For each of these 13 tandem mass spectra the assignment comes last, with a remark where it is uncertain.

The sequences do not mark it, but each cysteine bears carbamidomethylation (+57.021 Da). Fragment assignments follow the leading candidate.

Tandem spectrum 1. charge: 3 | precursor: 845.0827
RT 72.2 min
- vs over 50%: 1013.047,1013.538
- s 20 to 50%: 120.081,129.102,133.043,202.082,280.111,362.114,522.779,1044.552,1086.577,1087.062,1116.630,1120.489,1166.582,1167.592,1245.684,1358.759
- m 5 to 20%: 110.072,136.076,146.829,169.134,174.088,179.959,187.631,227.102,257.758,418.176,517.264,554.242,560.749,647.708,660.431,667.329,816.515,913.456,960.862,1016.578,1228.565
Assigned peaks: y6+ 660.431 | y8+ +GV 816.515 | y11+ +GDQ 1116.630 | y12+ +E 1245.684 | y13+ +L 1358.759 | y19++ 1013.047 | y20++ +F 1086.577 | y21++ +C 1166.582 | b2+ +NS 202.082 | b3+ +C 362.114 | y1-H2O+ 129.102 | a2+ 174.088 | PTSMH internal 554.242 | PTSMHI internal 667.329 | Imm-H 110.072 | Imm-F 120.081 | Imm-C(cam) 133.043
Possible sequences:
* NSCFPTSMHILEGDQGVISSLLK (90%)
Modified residues: only the fixed ones
Chemical formula: C109H177N29O36S2
Calculated mass: 2532.2352 Da
Explained intensity: 49%
Residues the ladder does not order: N1-S2, P5-I10, G13-Q15, G16-V17, I18-K23

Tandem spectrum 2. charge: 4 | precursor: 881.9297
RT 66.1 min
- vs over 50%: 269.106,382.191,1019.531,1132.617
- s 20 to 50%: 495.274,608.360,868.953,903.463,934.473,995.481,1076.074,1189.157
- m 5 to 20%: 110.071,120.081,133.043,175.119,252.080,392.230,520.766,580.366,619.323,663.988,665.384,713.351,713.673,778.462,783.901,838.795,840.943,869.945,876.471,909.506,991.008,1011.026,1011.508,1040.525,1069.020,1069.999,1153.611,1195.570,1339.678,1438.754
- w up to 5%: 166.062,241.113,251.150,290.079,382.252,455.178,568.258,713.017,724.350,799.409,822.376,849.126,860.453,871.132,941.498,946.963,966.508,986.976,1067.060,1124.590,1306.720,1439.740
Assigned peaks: y1+ +R 175.119 | y17++ 946.963 | y18++ +P 995.481 | y18+++ 663.988 | y19++ +F 1069.020 | y19+++ 713.017 | b7+ 799.409 | b9+ +AA 941.498 | y18-NH3++ 986.976 | b4-NH3+ 455.178 | b5-NH3+ 568.258 | Imm-H 110.071 | Imm-F 120.081 | Imm-C(cam) 133.043 | y19+++ 13C 713.351
Possible sequences:
* QVEDLLTAACSSIFPGAGTNQELALHCLHESR (60%)

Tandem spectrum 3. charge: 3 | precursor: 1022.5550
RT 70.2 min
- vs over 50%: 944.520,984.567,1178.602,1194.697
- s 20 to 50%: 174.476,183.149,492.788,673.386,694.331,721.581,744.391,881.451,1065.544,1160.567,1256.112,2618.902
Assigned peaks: y7+ 673.386 | y10+ +PTL 984.567 | y10++ 492.788 | y12+ +PI 1194.697 | y19++ 944.520 | b11+ 1178.602
Possible sequences:
* VHSIIESDPVTPPSDPSIPIPTLPSVTAAK (60%)

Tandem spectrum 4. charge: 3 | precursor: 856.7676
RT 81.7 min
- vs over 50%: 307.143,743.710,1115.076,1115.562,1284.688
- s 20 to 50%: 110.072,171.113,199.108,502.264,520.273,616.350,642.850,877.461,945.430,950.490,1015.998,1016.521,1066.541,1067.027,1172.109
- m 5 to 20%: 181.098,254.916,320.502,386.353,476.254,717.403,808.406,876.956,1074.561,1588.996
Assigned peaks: y2+ +CK 307.143 | y5+ +PLV 616.350 | y6+ +T 717.403 | y9+ +DEI 1074.561 | y11+ +PL 1284.688 | y11++ 642.850 | y15++ 876.956 | y16++ +F 950.490 | y17++ +M 1015.998 | y18++ +T 1066.541 | y19++ +P 1115.076 | y19+++ 743.710 | y4-NH3+ 502.264 | b5-H2O+ 520.273 | a2+ 199.108 | Imm-H 110.072 | y15++ 13C 877.461
Possible sequences:
* EPLPTMFSMLHPLDEITPLVCK (90%)
Modified residues: only the fixed ones
Chemical formula: C116H186N26O33S3
Calculated mass: 2567.2838 Da
Explained intensity: 64%
Residues the ladder does not order: E1-L3, S8-H11, P12-L13, D14-I16, P18-V20, C21-K22

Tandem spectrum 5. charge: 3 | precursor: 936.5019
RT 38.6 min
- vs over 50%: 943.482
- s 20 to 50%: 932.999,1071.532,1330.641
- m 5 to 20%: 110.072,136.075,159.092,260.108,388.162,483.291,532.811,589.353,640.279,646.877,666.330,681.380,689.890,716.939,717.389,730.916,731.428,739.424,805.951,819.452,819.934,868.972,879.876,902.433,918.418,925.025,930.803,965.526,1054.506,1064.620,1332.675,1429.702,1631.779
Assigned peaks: y6+ 717.389 | y8+ +PE 943.482 | y9+ +Q 1071.532 | y11+ +CV 1330.641 | y12+ +V 1429.702 | b9+ 1064.620 | b9++ 532.811 | b10++ +I 589.353 | b12++ +NS 689.890 | b13++ +V 739.424 | b14++ +C 819.452 | b15++ +V 868.972 | b16++ +Q 932.999 | y9-NH3+ 1054.506 | b12-NH3++ 681.380 | b13-NH3++ 730.916 | precursor-NH3+++ 930.803 | CVQ internal 388.162
Possible sequences:
* KRPLLDNQVINSVCVQPELQNNTK (90%)
Modified residues: only the fixed ones
Chemical formula: C119H203N37O39S
Calculated mass: 2806.4760 Da
Explained intensity: 68%
Residues the ladder does not order: K1-V9, N11-S12, P17-E18, L19-K24

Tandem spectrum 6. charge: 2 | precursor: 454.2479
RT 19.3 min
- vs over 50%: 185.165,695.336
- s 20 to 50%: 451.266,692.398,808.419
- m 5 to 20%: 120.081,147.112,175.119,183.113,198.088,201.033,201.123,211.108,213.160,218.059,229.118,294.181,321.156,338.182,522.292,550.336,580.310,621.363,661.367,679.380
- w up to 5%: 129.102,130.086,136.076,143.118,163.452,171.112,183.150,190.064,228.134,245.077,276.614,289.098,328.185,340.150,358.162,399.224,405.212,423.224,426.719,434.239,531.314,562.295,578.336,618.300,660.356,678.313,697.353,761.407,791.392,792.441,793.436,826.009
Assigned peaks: y1+ +R 175.119 | y2+ +Y 338.182 | y3+ +I 451.266 | y4+ +E 580.310 | y5+ +D 695.336 | y6+ +I 808.419 | b2+ +VI 213.160 | b3+ +D 328.185 | y2-NH3+ 321.156 | y3-NH3+ 434.239 | y4-H2O+ 562.295 | y5-NH3+ 678.313 | y6-NH3+ 791.392 | a2+ 185.165 | ID-CO internal 201.123 | ID internal 229.118 | DE internal 245.077 | IDE-H2O internal 340.150 | IDE internal 358.162 | Imm-Y 136.076
Possible sequences:
* VIDEIYR (98%)
Modified residues: none
Chemical formula: C41H66N10O13
Calculated mass: 906.4811 Da
Explained intensity: 62%
Residues the ladder does not order: none

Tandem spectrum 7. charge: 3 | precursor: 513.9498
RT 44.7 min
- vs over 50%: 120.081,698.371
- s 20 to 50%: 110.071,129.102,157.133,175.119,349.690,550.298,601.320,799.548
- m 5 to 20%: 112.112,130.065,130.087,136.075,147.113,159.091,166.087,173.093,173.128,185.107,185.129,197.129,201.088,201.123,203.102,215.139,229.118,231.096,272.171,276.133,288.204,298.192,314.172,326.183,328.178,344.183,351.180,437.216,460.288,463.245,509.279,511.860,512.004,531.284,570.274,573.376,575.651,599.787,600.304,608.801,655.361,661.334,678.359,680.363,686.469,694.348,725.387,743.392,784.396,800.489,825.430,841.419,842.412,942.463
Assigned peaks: y1+ +K 147.113 | y5+ 601.320 | y6+ +P 698.371 | y6++ 349.690 | y13++ 678.359 | b2+ +AL 185.129 | b3+ +E 314.172 | b8+ 743.392 | y1-H2O+ 129.102 | y1-NH3+ 130.087 | y6-H2O+ 680.363 | b8-H2O+ 725.387 | a2+ 157.133
Possible sequences:
* ALELSGTAVPPDLEK (90%)
Modified residues: none
Chemical formula: C68H114N16O24
Calculated mass: 1538.8192 Da
Explained intensity: 32%
Residues the ladder does not order: A1-L2, L4-A8, P11-E14

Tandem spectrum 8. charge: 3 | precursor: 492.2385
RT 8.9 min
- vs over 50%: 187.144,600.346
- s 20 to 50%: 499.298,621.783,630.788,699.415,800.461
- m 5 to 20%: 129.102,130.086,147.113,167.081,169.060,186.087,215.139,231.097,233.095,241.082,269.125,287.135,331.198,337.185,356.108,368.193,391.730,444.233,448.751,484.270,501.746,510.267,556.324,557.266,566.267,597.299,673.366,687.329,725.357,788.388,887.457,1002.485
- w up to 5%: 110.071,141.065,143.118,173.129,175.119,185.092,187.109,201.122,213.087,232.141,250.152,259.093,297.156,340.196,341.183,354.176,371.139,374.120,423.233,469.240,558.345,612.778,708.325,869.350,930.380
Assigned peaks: y1+ +K 147.113 | y3+ +PS 331.198 | y6+ +DRA 673.366 | y6++ 337.185 | y7+ +D 788.388 | y8+ +V 887.457 | y8++ 444.233 | y9+ +D 1002.485 | y9++ 501.746 | y10++ +E 566.267 | y11++ +E 630.788 | b2+ +TL 215.139 | y1-H2O+ 129.102 | y1-NH3+ 130.086 | y10-H2O++ 557.266 | y11-H2O++ 621.783 | b11-NH3++ 612.778 | a2+ 187.144 | PS-H2O internal 167.081 | PS internal 185.092 | EE-CO internal 231.097 | EE-H2O internal 241.082 | EE internal 259.093 | EED-H2O internal 356.108 | EED internal 374.120
Possible sequences:
* TLEEDVDDRAPSK (99%)
Modified residues: none
Chemical formula: C60H99N17O26
Calculated mass: 1473.6947 Da
Explained intensity: 49%
Residues the ladder does not order: T1-L2, D8-A10, P11-S12

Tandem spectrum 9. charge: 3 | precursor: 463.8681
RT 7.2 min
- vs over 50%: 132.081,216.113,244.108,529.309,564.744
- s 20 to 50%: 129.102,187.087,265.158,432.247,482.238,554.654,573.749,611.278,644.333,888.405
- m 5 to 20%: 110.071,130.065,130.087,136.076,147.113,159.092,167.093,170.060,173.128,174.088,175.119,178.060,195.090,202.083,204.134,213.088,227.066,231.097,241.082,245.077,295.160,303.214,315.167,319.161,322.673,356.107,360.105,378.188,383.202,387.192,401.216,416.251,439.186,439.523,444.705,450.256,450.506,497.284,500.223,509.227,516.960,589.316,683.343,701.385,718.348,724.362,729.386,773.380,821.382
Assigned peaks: y1+ +K 147.113 | y2+ +R 303.214 | y4+ +PE 529.309 | y4++ 265.158 | y5+ +D 644.333 | y5++ 322.673 | y6+ +E 773.380 | y6++ 387.192 | y7+ +D 888.405 | y7++ 444.705 | y8++ +E 509.227 | y9++ +E 573.749 | b2+ +GW 244.108 | y1-H2O+ 129.102 | y1-NH3+ 130.087 | y6-H2O++ 378.188 | y8-H2O++ 500.223 | y9-H2O++ 564.744 | a2+ 216.113 | DP internal 213.088 | ED-H2O internal 227.066 | ED internal 245.077 | DED internal 360.105 | PER internal 383.202 | Imm-W 159.092
Possible sequences:
* GWEEDEDPERK (99%)
Modified residues: none
Chemical formula: C58H84N16O24
Calculated mass: 1388.5844 Da
Explained intensity: 51%
Residues the ladder does not order: G1-W2, P8-E9

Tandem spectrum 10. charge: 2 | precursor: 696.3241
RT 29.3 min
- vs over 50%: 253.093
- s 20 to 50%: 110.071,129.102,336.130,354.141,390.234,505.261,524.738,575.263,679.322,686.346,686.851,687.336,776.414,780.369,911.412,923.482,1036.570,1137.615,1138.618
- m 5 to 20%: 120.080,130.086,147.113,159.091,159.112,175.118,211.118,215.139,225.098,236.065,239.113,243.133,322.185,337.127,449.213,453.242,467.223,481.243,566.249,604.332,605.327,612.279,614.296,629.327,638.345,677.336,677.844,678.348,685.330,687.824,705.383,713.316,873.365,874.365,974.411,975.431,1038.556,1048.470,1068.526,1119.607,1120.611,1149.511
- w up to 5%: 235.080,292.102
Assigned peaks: y1+ +R 175.118 | y2+ +F 322.185 | y5+ +PEM 679.322 | y6+ +T 780.369 | y7+ +M 911.412 | y8+ +H 1048.470 | y8++ 524.738 | y9+ +T 1149.511 | y9++ 575.263 | b2+ +LE 243.133 | b4+ +TH 481.243 | b5+ +M 612.279 | b6+ +T 713.316 | y9-H2O++ 566.249 | a2+ 215.139 | a4+ 453.242 | a6+ 685.330 | Imm-H 110.071 | Imm-F 120.080
Possible sequences:
* LETHMTPEMFR (99%)
Modified residues: none
Chemical formula: C60H94N16O18S2
Calculated mass: 1390.6373 Da
Explained intensity: 29%
Residues the ladder does not order: L1-E2, P7-M9

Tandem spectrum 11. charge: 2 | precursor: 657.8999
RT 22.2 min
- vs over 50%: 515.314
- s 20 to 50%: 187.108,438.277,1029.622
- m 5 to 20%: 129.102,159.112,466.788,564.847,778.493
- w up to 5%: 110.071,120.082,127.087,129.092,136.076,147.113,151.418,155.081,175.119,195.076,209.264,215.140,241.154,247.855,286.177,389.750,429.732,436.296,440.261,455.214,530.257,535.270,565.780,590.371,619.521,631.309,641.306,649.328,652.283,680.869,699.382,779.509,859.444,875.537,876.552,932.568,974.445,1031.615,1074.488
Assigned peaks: y1+ +R 175.119 | y4+ +PAP 440.261 | y7+ +PLK 778.493 | y7++ 389.750 | y9+ +GP 932.568 | y9++ 466.788 | y10+ +P 1029.622 | y10++ 515.314 | y11++ +V 564.847 | b2+ +SV 187.108 | b3+ +V 286.177 | b9+ 875.537 | a2+ 159.112 | PG-CO internal 127.087 | PG internal 155.081
Possible sequences:
* SVVPGPPLKPAPR (99%)
Modified residues: none
Chemical formula: C61H103N17O15
Calculated mass: 1313.7820 Da
Explained intensity: 72%
Residues the ladder does not order: S1-V2, G5-P6, P7-K9, P10-P12

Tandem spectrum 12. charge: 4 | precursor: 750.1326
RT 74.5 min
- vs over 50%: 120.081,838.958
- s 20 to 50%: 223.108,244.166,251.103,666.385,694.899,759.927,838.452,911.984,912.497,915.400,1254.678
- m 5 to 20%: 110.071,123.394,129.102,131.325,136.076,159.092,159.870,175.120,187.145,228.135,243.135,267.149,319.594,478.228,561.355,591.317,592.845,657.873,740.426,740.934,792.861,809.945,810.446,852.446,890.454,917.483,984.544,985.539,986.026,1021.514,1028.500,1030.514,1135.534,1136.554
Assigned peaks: y1+ +R 175.120 | y12++ 666.385 | y13++ +G 694.899 | y15++ +TE 809.945 | y16++ +G 838.452 | y17++ +F 911.984 | y18++ +F 985.539 | b8+ 915.400 | y12-NH3++ 657.873 | Imm-H 110.071 | Imm-F 120.081 | y15++ 13C 810.446 | y16++ 13C 838.958
Possible sequences:
* EDGEILEELFFGTEGPPRPAPPPLPHR (90%)
Modified residues: none
Chemical formula: C137H205N35O41
Calculated mass: 2996.5032 Da
Explained intensity: 47%
Residues the ladder does not order: E1-E8, T13-E14, P16-H26

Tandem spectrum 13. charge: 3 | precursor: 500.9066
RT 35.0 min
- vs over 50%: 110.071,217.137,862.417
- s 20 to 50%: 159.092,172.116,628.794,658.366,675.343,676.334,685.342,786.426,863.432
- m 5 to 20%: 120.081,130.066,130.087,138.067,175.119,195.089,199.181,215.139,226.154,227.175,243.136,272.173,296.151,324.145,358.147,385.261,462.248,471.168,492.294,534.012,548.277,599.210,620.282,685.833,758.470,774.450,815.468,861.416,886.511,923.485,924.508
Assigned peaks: y1+ +R 175.119 | y2+ +P 272.173 | y3+ +L 385.261 | y5+ +SW 658.366 | y6+ +Q 786.426 | y7+ +H 923.485 | y7++ 462.248 | y10++ +DSM 628.794 | y11++ +I 685.342 | b6++ 358.147 | y10-NH3++ 620.282 | y11-H2O++ 676.334 | a2+ 217.137 | DSMH internal 471.168 | Imm-H 110.071 | Imm-W 159.092
Possible sequences:
* MIDSMHQSWLPR (99%)
Modified residues: none
Chemical formula: C65H101N19O18S2
Calculated mass: 1499.7013 Da
Explained intensity: 50%
Residues the ladder does not order: D3-M5, S8-W9

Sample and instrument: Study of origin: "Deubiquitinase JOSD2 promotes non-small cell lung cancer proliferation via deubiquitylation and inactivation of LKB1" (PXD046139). The sample analysed here came from Homo sapiens. The peptides come from proteins digested with trypsin. For these measurements the instrument was Q Exactive Plus and fragmentation was done by HCD.